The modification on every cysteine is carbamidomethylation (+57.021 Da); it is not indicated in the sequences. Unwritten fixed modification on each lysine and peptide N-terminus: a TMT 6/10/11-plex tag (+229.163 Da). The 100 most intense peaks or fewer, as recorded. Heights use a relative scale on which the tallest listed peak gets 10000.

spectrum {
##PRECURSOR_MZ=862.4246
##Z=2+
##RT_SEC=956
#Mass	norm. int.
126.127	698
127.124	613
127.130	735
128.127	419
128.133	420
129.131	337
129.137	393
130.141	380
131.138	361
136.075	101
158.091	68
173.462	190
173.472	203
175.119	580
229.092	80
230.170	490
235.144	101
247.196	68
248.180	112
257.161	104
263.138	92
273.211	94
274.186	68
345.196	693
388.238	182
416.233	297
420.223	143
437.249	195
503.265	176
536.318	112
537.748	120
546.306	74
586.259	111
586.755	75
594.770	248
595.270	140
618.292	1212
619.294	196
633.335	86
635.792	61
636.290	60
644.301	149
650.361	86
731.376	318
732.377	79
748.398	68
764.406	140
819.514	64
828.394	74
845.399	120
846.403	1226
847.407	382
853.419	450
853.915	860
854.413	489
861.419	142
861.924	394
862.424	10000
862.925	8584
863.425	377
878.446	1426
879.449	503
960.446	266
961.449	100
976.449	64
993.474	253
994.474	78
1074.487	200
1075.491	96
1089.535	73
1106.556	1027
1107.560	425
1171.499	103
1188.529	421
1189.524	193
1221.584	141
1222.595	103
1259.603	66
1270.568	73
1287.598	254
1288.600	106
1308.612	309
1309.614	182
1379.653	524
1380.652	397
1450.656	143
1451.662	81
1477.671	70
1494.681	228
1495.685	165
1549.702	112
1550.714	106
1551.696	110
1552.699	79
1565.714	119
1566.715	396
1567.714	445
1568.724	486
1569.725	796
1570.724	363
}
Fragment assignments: 175.12 = y1 +R, 274.19 = y2 +V, 437.25 = y3 +Y, 536.32 = y4 +V, 650.36 = y5 +N, 764.41 = y6 +N, 878.45 = y7 +N, 993.47 = y8 +D, 1106.56 = y9 +L, 1221.58 = y10 +D, 1308.61 = y11 +S, 1379.65 = y12 +A, 345.20 = b1 +D, 416.23 = b2 +A, 503.27 = b3 +S, 618.29 = b4 +D, 731.38 = b5 +L, 846.40 = b6 +D, 960.45 = b7 +N, 1074.49 = b8 +N, 1188.53 = b9 +N, 1287.60 = b10 +V, 1450.66 = b11 +Y, 158.09 = y1-NH3, 257.16 = y2-NH3, 420.22 = y3-NH3, 633.34 = y5-NH3, 976.45 = y8-NH3, 1089.54 = y9-NH3, 828.39 = b6-H2O, 1171.50 = b9-NH3, 1270.57 = b10-NH3, 388.24 = a2, 1259.60 = a10, 853.42 = precursor-H2O²⁺, 853.92 = precursor-NH3²⁺, 862.42 = precursor²⁺, 229.09 = int NN, 235.14 = int VY-CO, 263.14 = int VY, 136.08 = Imm-Y, 230.17 = cleaved tag, 126.13 = reporter, 127.12 = reporter, 127.13 = reporter, 128.13 = reporter, 128.13 = reporter, 129.13 = reporter, 129.14 = reporter, 130.14 = reporter, 131.14 = reporter, 619.29 = b4 M+1, 732.38 = b5 M+1, 847.41 = b6 M+1, 854.41 = precursor-NH3²⁺ M+1, 862.93 = precursor²⁺ M+1, 863.43 = precursor²⁺ M+2, 879.45 = y7 M+1, 961.45 = b7 M+1, 994.47 = y8 M+1, 1075.49 = b8 M+1, 1107.56 = y9 M+1, 1189.52 = b9 M+1, 1222.60 = y10 M+1, 1288.60 = b10 M+1, 1309.61 = y11 M+1, 1380.65 = y12 M+1, 1451.66 = b11 M+1
Matches: {"DASDLDNNNVYVR": 0.99}
Modifications: only the fixed ones; Calculated monoisotopic mass: 1722.8376 Da; Explained intensity: 87%; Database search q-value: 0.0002; Protein: Secreted protein (CTHT_0049140, G0SB73); Location: 91-103; Organism: Chaetomium thermophilum; Residues whose order the peaks leave open: none

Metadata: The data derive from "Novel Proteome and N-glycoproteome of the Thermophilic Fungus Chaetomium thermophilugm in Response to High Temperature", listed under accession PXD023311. The sample was obtained from Thermochaetoides thermophila. Conditions of this sample: strain: CGMCC 3.17990; material: mycelium; medium: CCM medium; time: 3 days growth; temperature: 30, 50 and 55 °C mixed in one TMT set; fraction: 3. Protease: trypsin. How were the spectra acquired? On Q Exactive Plus, using HCD.